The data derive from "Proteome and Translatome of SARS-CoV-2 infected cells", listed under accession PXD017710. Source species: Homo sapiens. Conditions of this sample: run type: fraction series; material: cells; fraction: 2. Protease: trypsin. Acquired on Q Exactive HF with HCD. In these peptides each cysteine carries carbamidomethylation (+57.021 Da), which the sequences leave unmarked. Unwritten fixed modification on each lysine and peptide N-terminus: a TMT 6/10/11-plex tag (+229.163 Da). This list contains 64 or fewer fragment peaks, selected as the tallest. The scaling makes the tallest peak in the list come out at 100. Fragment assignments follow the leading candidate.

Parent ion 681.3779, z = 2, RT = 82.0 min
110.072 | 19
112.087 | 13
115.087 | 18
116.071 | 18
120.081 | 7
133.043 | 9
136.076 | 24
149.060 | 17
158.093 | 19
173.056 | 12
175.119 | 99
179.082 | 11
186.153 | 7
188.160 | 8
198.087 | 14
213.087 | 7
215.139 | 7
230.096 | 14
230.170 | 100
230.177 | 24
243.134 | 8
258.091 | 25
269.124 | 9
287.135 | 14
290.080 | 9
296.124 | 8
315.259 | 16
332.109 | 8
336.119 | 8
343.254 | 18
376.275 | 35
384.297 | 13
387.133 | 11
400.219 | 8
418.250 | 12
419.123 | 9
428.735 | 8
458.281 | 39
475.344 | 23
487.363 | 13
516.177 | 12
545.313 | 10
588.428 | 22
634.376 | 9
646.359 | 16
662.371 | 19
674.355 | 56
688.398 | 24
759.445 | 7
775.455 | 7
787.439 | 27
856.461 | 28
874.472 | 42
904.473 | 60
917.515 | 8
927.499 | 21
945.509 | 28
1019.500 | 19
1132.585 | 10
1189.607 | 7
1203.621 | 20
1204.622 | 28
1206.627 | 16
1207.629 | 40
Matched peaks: {"175.119": "y1", "688.398": "y6", "904.473": "y8", "1019.500": "y9", "343.254": "b1", "458.281": "b2", "545.313": "b3", "674.355": "b4", "787.439": "b5", "874.472": "b6", "945.509": "b7", "158.093": "y1-NH3", "287.135": "y2-NH3", "400.219": "y3-NH3", "856.461": "b6-H2O", "927.499": "b7-H2O", "315.259": "a1", "646.359": "a4", "759.445": "a5", "917.515": "a7", "215.139": "internal-EL-CO", "243.134": "internal-EL", "332.109": "internal-DSE", "112.087": "imm(R-NH3)", "230.170": "whole tag"}
ID: LDSELSALER
How sure: firm
Other possibilities: -
Elemental formula: C55[13C]4H101N14[15N]O21
Monoisotopic mass: 1360.7401 Da
Mass error: +0.8 ppm
Source protein: RB1-inducible coiled-coil protein 1 (RB1CC1, Q8TDY2)
Order not shown by the fragments: L8-E9